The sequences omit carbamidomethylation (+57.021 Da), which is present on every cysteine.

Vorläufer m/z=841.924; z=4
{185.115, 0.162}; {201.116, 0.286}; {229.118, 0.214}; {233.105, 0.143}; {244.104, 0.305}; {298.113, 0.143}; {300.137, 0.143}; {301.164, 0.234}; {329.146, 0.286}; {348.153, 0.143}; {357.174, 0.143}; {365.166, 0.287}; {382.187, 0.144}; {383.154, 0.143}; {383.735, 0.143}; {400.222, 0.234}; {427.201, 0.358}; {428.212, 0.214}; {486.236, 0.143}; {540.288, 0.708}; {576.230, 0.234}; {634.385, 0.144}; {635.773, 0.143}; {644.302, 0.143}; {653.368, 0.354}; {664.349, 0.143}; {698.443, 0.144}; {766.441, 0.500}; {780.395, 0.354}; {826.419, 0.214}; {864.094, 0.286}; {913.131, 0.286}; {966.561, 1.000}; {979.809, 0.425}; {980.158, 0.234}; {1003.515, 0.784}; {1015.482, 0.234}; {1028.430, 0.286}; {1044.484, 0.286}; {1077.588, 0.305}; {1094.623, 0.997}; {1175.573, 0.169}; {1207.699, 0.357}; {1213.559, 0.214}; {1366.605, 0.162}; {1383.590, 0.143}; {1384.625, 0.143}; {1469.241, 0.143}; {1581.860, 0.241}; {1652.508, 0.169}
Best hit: IDQAEAFLQNPHEFESTEALQSLLLLHDR, probability 90%
Modifications: none | Elemental formula: C149H230N40O49 | Intensity explained: 57% | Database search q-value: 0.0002 | Taxon: Mus musculus | Residues the ladder does not order: I1-D2, E5-A6, Q9-A19, S22-L23, H27-R29
Ion assignments:
{185.115, 0.162} [unknown]; {201.116, 0.286} [unknown]; {229.118, 0.214} [b2]; {233.105, 0.143} [unknown]; {244.104, 0.305} [unknown]; {298.113, 0.143} [unknown]; {300.137, 0.143} [unknown]; {301.164, 0.234} [unknown]; {329.146, 0.286} [internal QAE]; {348.153, 0.143} [internal EAF]; {357.174, 0.143} [b3]; {365.166, 0.287} [unknown]; {382.187, 0.144} [unknown]; {383.154, 0.143} [unknown]; {383.735, 0.143} [y6(2+)]; {400.222, 0.234} [unknown]; {427.201, 0.358} [y3]; {428.212, 0.214} [b4]; {486.236, 0.143} [unknown]; {540.288, 0.708} [y4]; {576.230, 0.234} [unknown]; {634.385, 0.144} [unknown]; {635.773, 0.143} [unknown]; {644.302, 0.143} [unknown]; {653.368, 0.354} [y5]; {664.349, 0.143} [unknown]; {698.443, 0.144} [unknown]; {766.441, 0.500} [y6]; {780.395, 0.354} [unknown]; {826.419, 0.214} [y21(3+)]; {864.094, 0.286} [y22(3+)]; {913.131, 0.286} [y23(3+)]; {966.561, 1.000} [y8]; {979.809, 0.425} [y25(3+)]; {980.158, 0.234} [unknown]; {1003.515, 0.784} [y26(3+)]; {1015.482, 0.234} [unknown]; {1028.430, 0.286} [unknown]; {1044.484, 0.286} [unknown]; {1077.588, 0.305} [y9-17]; {1094.623, 0.997} [y9]; {1175.573, 0.169} [unknown]; {1207.699, 0.357} [y10]; {1213.559, 0.214} [unknown]; {1366.605, 0.162} [unknown]; {1383.590, 0.143} [unknown]; {1384.625, 0.143} [unknown]; {1469.241, 0.143} [y25(2+)]; {1581.860, 0.241} [unknown]; {1652.508, 0.169} [unknown]

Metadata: Source organism: Mus musculus. The study sets up a method to isolate brain capillaries from a single mouse brain for proteomic analysis of the blood-brain barrier. This deposit holds the adult mouse data: brain capillary fractions and whole brain lysates, later compared with neonatal capillary fractions. Sample conditions: time: adult. Peptides were generated by digestion with trypsin. The measurements were made on TripleTOF 5600.